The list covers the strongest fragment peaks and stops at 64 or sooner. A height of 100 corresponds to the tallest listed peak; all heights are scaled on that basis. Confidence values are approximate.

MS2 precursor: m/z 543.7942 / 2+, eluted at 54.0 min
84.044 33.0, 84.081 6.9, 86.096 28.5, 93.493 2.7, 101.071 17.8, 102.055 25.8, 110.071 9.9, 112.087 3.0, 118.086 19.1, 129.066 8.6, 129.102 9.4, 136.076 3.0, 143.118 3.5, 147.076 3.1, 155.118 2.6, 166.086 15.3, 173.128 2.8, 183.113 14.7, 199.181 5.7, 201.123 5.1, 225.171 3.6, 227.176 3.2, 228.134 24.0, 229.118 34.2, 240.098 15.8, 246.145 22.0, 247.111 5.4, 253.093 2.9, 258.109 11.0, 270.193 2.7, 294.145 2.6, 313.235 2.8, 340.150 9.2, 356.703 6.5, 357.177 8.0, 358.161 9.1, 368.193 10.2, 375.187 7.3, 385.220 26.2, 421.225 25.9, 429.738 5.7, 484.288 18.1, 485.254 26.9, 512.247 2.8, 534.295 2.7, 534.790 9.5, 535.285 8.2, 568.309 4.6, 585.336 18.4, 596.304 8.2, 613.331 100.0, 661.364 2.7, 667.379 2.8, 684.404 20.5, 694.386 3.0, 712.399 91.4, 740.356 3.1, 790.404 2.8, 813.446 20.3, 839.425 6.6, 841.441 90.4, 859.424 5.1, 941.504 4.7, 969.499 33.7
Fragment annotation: 118.086: y1 | 246.145: y2 | 375.187: y3 | 270.193: b2 | 385.220: b3 | 484.288: b4 | 613.331: b5 | 712.399: b6 | 356.703: b6^2 | 841.441: b7 | 421.225: b7^2 | 969.499: b8 | 485.254: b8^2 | 228.134: y2-18 | 229.118: y2-17 | 357.177: y3-18 | 358.161: y3-17 | 368.193: b3-17 | 596.304: b5-17 | 694.386: b6-18 | 585.336: a5 | 684.404: a6 | 813.446: a7 | 941.504: a8 | 534.790: precursor-18^2 | 535.285: precursor-17^2 | 240.098: internal EQ-18 | 258.109: internal EQ | 84.044: Imm-E-18 | 86.096: Imm-L/I | 101.071: Imm-Q | 102.055: Imm-E | 112.087: Imm-R-17
Rank 1: RLDVEVEQV
Confidence: 99%
Formula: C46H79N13O17 | Precursor error: +2.0 ppm | Intensity explained: 83% | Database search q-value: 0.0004

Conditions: Sample origin: Homo sapiens. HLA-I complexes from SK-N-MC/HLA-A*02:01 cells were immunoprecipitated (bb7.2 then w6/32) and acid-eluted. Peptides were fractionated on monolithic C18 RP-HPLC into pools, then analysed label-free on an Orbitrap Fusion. Conditions of this sample: run type: fraction series; strain: SK-N-MC expressing HLA-A*02:01; material: cells; health: Ewing sarcoma; treatment: interferon gamma; dose: 100 IU/mL; time: 24 h; extract: HLA class I peptides (bb7.2 immunoprecipitation); fraction: 7. Data were acquired on peptides that had not been treated with a protease. Data were collected with HCD fragmentation on Orbitrap Fusion.